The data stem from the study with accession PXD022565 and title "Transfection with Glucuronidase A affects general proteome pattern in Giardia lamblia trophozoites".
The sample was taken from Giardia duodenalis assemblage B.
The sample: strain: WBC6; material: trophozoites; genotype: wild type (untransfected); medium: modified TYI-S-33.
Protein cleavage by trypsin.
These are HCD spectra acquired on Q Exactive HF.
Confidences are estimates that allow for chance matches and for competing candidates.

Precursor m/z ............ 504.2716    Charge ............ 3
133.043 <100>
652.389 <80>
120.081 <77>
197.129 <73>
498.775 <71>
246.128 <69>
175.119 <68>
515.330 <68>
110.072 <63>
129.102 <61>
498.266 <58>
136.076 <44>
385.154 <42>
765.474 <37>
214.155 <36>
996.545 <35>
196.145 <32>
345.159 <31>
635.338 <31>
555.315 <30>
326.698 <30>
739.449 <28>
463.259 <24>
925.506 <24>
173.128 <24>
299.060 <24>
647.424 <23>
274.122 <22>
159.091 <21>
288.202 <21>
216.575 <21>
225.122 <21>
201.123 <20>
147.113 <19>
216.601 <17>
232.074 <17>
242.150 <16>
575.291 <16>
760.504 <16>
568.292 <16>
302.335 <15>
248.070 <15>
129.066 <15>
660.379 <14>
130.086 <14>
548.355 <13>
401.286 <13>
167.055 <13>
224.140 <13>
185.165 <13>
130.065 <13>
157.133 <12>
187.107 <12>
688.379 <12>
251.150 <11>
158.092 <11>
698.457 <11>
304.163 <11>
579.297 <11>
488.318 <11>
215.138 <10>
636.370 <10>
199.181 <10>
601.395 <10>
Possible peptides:
- QLC(cam)LAC(cam)LHNILR - 0.99
Elemental formula: C64H111N21O17S2
Monoisotopic mass: 1509.7908 Da
Cleavages seen: 10 of 11
Protein: CDC19 (QR46_1506, A0A132NWL0)
Taxon: Giardia duodenalis
Labelled peaks: 133.043 = C(cam) immonium, 652.389 = y5, 498.775 = y8++, 246.128 = int. LC(cam)-CO, 175.119 = y1, 515.330 = y4, 110.072 = H immonium, 498.266 = p-H2O+++, 385.154 = b3-NH3, 765.474 = y6, 214.155 = a2, 996.545 = y8, 345.159 = int. C(cam)LA, 635.338 = y10++, 555.315 = y9++, 326.698 = y5++, 463.259 = y7++, 925.506 = y7, 274.122 = int. LC(cam), 288.202 = y2, 225.122 = b2-NH3, 232.074 = int. AC(cam), 242.150 = b2, 568.292 = b5-H2O, 401.286 = y3, 224.140 = b2-H2O, 251.150 = int. LH, 158.092 = y1-NH3